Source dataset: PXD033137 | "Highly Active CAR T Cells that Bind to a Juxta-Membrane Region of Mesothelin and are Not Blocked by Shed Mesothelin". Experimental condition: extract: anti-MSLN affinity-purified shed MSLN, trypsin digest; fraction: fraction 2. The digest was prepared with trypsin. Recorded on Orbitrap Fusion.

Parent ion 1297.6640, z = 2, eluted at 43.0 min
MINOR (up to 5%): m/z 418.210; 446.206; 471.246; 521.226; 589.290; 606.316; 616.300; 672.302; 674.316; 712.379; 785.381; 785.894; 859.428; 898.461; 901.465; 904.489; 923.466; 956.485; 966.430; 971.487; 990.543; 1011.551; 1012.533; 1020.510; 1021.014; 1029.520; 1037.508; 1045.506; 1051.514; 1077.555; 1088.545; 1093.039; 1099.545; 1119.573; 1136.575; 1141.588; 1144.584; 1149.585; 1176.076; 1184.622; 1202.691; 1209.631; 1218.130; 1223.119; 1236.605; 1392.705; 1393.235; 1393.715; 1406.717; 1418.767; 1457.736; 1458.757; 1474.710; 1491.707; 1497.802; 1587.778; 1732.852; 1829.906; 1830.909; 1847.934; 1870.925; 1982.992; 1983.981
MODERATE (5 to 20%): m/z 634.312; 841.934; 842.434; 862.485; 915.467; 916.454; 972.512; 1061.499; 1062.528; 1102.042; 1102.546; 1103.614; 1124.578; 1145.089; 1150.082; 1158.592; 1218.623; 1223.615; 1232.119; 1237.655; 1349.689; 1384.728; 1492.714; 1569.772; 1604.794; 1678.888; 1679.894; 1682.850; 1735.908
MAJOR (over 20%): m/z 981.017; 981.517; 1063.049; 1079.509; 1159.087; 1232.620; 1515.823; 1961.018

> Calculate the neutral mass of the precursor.
The m/z less the proton mass (1.00728), all multiplied by 2, is 2593.313 Da.

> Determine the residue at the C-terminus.
Leucine or isoleucine [L/I].

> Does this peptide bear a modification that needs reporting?
No reportable modification.

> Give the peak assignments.
- 1515.823: y13
- 981.517: y17^2 M+1
- 1961.018: y17
- 981.017: y17^2
- 1232.620: y21-17^2
- 1159.087: b20^2 M+1
- 1079.509: b9
- 1735.908: y15
- 1102.546: b19^2 M+1
- 1232.119: b21^2
- 1158.592: b20^2
- 972.512: y17-17^2
- 1679.894: y14 M+1
- 1223.615: b21-17^2
- 1150.082: b20-17^2
- 1678.888: y14
- 862.485: y7
- 634.312: b5
- 1102.042: b19^2
- 1061.499: b9-18
- 916.454: b8
- 1492.714: b13 M+1
- 1604.794: b14
- 1983.981: b17 M+1
- 859.428: b7
- 446.206: int. YPQG
- 1021.014: b18^2 M+1
- 1051.514: a9
- 521.226: int. DELY
- 606.316: a5
- 1223.119: b21-18^2
- 1491.707: b13
- 672.302: int. PQGYPE
- 990.543: y8
- 1149.585: b20-18^2
- 1587.778: b14-17
- 1497.802: y13-18
- 1982.992: b17
- 1202.691: y10
- 1020.510: b18^2
- 1093.039: b19-18^2
- 1732.852: b15
- 1418.767: y12
- 471.246: b4
- 616.300: b5-18

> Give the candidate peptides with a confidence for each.
#1 LDELYPQGYPESVIQHLGYLFL (confidence 99%)